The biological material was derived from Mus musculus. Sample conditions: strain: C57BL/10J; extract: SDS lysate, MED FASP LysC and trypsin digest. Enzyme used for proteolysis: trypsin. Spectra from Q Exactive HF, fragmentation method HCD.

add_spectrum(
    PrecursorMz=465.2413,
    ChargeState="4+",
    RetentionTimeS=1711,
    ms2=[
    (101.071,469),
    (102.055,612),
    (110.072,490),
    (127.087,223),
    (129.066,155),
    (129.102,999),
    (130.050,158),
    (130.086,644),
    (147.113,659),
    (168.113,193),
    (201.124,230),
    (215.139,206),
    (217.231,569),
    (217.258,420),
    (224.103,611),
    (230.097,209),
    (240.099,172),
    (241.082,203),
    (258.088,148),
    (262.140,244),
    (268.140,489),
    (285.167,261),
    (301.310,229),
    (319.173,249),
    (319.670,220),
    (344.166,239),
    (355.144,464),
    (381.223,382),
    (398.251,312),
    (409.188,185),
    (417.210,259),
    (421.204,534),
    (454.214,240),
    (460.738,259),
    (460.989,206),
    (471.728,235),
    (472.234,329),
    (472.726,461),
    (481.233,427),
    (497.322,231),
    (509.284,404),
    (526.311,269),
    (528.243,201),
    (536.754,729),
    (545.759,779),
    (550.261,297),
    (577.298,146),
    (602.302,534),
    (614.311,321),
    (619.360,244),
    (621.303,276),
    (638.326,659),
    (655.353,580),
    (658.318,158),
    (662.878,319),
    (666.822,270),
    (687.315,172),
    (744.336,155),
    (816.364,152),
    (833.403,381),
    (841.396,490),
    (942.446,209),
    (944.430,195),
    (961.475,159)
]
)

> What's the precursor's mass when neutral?
The expression (m/z − 1.00728) × 4 evaluates to 1856.936 Da.

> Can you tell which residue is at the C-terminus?
The residue is lysine (K).

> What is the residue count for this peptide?
Peptide length = 15 residues.

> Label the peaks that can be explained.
{"y1": 147.113, "y2": 262.140, "y7": 833.403, "y7++": 417.210, "y8": 961.475, "y9++": 545.759, "y10++": 602.302, "y11++": 666.822, "y14+++": 577.298, "b2": 285.167, "b3": 398.251, "b4": 526.311, "b5": 655.353, "y1-H2O": 129.102, "y1-NH3": 130.086, "y5-NH3": 658.318, "y8-H2O++": 472.234, "y8-NH3++": 472.726, "y9-H2O++": 536.754, "b2-NH3": 268.140, "b3-NH3": 381.223, "b4-NH3": 509.284, "b5-NH3": 638.326, "b5-H2O++": 319.173, "b5-NH3++": 319.670, "a1": 101.071, "precursor-H2O++++": 460.738, "precursor-NH3++++": 460.989, "Imm-E": 102.055}

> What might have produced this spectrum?
QRIQELEQSAREQDK (confidence 0.99)

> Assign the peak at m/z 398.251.
At m/z 398.251: b3, corresponding to the first 3 residues (QRI), charge 1+.

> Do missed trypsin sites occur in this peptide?
Count: 2. Location: after R2 and R11.

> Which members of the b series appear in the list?
b2, b3, b4 and b5.

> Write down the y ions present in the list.
y1, y2, y7, y8, y9, y10, y11 and y14.